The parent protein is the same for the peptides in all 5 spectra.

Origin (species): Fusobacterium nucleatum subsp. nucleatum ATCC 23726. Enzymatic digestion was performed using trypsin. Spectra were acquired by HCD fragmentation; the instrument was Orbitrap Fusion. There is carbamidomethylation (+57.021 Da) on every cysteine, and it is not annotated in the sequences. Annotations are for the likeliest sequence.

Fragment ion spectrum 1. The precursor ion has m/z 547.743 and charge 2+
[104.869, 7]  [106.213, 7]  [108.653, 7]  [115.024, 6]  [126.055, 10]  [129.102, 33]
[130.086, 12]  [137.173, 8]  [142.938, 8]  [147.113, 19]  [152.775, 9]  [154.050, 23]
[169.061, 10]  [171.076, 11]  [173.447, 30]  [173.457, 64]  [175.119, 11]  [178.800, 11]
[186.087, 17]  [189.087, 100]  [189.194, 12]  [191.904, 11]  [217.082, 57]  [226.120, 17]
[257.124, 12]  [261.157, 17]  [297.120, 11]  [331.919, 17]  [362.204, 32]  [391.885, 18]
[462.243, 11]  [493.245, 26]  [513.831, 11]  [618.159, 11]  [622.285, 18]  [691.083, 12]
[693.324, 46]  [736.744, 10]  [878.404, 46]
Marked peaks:
147.113,y1 +K
261.157,y2 +N
362.204,y3 +T
493.245,y4 +M
622.285,y5 +E
693.324,y6 +A
878.404,y8 +GQ
217.082,b2 +SE
129.102,y1-H2O
130.086,y1-NH3
189.087,a2
186.087,int(GQ)
257.124,int(GQA)
Top hit: SEGQAEMTNK [very high]

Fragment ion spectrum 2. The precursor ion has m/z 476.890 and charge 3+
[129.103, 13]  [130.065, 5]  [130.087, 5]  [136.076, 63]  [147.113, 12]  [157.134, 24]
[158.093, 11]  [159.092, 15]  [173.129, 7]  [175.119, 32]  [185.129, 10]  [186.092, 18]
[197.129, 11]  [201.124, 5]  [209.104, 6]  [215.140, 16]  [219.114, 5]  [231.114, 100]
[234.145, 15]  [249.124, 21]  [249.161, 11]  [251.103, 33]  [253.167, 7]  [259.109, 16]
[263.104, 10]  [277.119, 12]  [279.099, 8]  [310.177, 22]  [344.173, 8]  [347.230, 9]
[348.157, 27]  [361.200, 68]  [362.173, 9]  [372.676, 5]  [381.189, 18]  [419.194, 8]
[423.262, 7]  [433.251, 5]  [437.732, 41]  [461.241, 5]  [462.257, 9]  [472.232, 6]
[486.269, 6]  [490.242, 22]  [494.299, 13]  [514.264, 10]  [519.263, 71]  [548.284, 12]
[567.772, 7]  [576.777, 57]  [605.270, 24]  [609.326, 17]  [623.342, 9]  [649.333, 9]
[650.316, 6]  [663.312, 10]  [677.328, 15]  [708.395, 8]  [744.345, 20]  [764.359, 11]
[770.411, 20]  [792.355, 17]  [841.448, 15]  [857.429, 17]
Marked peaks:
175.119,y1 +R
361.200,y2 +W
490.242,y3 +E
605.270,y4 +D
381.189,y5++ +R
437.732,y6++ +L
519.263,y7++ +Y
576.777,y8++ +D
650.316,y9++ +F
277.119,b2 +EF
158.093,y1-NH3
344.173,y2-NH3
472.232,y3-H2O
744.345,y5-NH3
372.676,y5-NH3++
857.429,y6-NH3
567.772,y8-H2O++
259.109,b2-H2O
249.124,a2
251.103,int(DY-CO)
263.104,int(FD)
279.099,int(DY)
514.264,int(LRDE)
548.284,int(DYLR)
136.076,Imm-Y
159.092,Imm-W
Top hit: EFDYLRDEWR [very high]
Likely also present: LAFEALYK, charge 2, m/z 477.77; its peaks: y1 147.113, b2 185.129, y2 310.177, y3 423.262, b4 461.241, y4 494.299, y5 623.342, y6 770.411, y7 841.448

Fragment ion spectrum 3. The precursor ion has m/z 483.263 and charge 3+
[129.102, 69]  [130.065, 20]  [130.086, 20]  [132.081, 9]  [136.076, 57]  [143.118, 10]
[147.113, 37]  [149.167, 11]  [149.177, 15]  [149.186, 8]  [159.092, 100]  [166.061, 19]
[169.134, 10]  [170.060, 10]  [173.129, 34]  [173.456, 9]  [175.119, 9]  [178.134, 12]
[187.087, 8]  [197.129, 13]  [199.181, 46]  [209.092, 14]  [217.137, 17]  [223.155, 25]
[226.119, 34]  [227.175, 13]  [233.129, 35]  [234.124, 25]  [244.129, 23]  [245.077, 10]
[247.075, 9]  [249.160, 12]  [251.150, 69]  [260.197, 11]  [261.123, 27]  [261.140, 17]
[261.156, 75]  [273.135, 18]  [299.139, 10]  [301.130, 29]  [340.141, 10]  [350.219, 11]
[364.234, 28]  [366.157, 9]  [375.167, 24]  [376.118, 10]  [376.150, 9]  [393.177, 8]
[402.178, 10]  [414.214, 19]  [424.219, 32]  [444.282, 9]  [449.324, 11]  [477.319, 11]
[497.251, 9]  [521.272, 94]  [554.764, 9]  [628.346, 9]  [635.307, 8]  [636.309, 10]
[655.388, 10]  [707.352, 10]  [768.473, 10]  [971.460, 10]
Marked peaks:
147.113,y1 +K
261.156,y2 +N
424.219,y3 +Y
521.272,y4 +P
261.140,y4++
707.352,y5 +W
971.460,y7 +YT
554.764,y8++ +H
227.175,b2 +LL
477.319,b4 +LH
129.102,y1-H2O
130.086,y1-NH3
244.129,y2-NH3
199.181,a2
449.324,a4
223.155,int(LH-CO)
233.129,int(PY-CO)
251.150,int(LH)
261.123,int(PY)
273.135,int(HY-CO)
301.130,int(HY)
364.234,int(LLH)
375.167,int(PYN)
402.178,int(HYT)
414.214,int(LHY)
136.076,Imm-Y
159.092,Imm-W
Top hit: LLLHYTWPYNK [very high]

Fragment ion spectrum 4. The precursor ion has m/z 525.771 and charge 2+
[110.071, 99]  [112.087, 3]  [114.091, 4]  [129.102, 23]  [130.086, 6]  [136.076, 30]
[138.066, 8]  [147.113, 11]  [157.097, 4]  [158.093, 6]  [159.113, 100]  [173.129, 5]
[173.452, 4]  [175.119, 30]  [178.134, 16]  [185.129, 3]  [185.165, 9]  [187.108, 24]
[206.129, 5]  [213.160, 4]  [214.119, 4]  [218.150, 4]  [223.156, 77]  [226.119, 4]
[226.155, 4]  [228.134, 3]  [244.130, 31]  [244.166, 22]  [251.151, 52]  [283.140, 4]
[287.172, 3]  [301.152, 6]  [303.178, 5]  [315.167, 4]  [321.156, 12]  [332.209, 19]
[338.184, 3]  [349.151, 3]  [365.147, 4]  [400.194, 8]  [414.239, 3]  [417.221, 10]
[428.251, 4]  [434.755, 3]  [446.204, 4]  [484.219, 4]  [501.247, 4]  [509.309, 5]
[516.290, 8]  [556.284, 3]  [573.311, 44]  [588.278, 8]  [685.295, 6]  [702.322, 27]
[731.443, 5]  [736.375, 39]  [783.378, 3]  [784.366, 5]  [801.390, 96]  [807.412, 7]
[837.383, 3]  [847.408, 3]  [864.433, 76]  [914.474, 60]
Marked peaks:
175.119,y1 +R
303.178,y3 +GA
417.221,y4 +N
516.290,y5 +V
573.311,y6 +G
736.375,y7 +Y
807.412,y8 +A
864.433,y9 +G
187.108,b2 +SV
244.130,b3 +G
315.167,b4 +A
158.093,y1-NH3
400.194,y4-NH3
556.284,y6-NH3
847.408,y9-NH3
226.119,b3-H2O
159.113,a2
287.172,a4
228.134,int(VGA)
349.151,int(GAYG)
112.087,Imm-R-NH3
136.076,Imm-Y
Top hit: SVGAYGVNGAR [very high]
Likely also present: HLVNSYYR, charge 2, m/z 526.27; its peaks: b2 251.151, y2 338.184, y3 501.247, y4 588.278, y5 702.322, y6 801.390, y7 914.474

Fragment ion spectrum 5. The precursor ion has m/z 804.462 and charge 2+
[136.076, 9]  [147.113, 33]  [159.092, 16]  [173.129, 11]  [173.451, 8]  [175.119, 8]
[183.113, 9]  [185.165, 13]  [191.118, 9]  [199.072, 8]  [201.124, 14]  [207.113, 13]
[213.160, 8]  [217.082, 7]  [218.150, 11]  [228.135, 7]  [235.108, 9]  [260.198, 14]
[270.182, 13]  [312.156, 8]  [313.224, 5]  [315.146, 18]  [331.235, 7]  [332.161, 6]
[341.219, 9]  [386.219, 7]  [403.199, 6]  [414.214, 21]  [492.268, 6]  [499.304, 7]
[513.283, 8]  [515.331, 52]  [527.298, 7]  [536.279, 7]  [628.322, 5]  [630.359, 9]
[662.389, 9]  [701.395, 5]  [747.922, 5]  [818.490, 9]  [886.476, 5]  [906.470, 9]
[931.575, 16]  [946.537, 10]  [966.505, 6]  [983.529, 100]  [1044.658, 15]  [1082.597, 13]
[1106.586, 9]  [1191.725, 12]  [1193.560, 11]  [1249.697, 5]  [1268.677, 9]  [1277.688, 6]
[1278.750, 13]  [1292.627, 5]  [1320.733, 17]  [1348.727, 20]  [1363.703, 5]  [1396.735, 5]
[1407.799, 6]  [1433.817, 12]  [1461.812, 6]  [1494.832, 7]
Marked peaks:
147.113,y1 +K
260.198,y2 +L
331.235,y3 +A
662.389,y6 +PYA
818.490,y7 +R
931.575,y8 +L
1044.658,y9 +I
1191.725,y10 +F
1278.750,y11 +S
1407.799,y12 +E
1494.832,y13 +S
747.922,y13++
201.124,b2 +LS
946.537,b8
1277.688,b11 +PYA
1348.727,b12 +A
1461.812,b13 +L
313.224,y3-H2O
183.113,b2-H2O
312.156,b3-H2O
173.129,a2
1249.697,a11
1320.733,a12
1433.817,a13
332.161,int(PYA)
403.199,int(PYAA)
136.076,Imm-Y
Top hit: LSESFILRPYAALK [very high]

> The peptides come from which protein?
Autotransporter beta-domain protein (HMPREF0397_1159, D5RD74).